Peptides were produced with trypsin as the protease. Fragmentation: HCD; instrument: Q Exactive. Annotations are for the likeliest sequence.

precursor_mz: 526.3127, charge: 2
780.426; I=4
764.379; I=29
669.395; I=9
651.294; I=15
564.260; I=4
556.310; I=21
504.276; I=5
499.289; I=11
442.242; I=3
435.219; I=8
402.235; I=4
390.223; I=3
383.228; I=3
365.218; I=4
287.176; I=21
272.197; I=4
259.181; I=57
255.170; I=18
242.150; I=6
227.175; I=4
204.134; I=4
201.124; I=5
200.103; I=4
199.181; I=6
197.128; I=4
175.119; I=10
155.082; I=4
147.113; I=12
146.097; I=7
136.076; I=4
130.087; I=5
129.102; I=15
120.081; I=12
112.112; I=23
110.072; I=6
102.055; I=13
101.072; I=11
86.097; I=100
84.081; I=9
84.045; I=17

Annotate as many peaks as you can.
147.113,y1
204.134,y2
402.235,y4
499.289,y5
669.395,y7
383.228,b4
129.102,y1-H2O
130.087,y1-NH3
287.176,y3-H2O
365.218,b4-H2O
242.150,AVA internal
84.081,imm. K-NH3
86.097,imm. L/I

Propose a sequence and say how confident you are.
TPLAVAPPTGK (almost certain, 99%)

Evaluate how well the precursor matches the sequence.
Theoretical m/z 526.3109; mass error +3.3 ppm.

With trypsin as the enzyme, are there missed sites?
No missed cleavages.

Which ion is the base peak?
m/z 86.097 is identified as imm. L/I, representing the immonium ion of leucine or isoleucine.

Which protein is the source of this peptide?
Isoform 9 of Methyl-CpG-binding domain protein 1 (MBD1, Q9UIS9-9, Homo sapiens), residues 281 to 291.